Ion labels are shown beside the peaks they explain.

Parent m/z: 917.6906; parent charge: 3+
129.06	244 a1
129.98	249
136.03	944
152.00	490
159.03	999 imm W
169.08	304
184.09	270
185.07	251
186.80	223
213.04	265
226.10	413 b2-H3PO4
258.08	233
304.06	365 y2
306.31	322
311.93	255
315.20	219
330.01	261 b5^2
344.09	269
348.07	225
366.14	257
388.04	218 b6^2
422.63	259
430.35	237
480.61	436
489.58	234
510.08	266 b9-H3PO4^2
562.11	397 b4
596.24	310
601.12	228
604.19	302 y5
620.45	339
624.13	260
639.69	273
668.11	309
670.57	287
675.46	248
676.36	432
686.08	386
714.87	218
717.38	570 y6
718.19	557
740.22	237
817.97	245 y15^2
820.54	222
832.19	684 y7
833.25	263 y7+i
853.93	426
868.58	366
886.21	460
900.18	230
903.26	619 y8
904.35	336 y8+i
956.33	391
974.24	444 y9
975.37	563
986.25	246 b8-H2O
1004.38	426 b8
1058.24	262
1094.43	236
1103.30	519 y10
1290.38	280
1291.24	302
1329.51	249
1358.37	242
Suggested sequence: RS[Phospho]AS[Phospho]PDDDLGSSNWEAADLGNEER (prob. 98%)
Molecular formula: C104H161N33O51P2; Theoretical neutral mass: 2750.0494 Da; Precursor error: +0.2 ppm; Intensity explained: 35%; Protein match: Small acidic protein (Smap, Q9R0P4); Neutral mass: 2750.050 Da; Residues whose order the peaks leave open: R1-S4, G10-W14, G20-E22, E23-R24

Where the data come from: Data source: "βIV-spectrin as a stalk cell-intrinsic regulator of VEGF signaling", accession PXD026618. Sample organism: Mus musculus. Sample conditions: material: endothelial cells; extract: phosphopeptide enrichment, TiO2. Measured on Orbitrap Fusion Lumos. Fragment masses are of low resolution, good to about 0.5 m/z.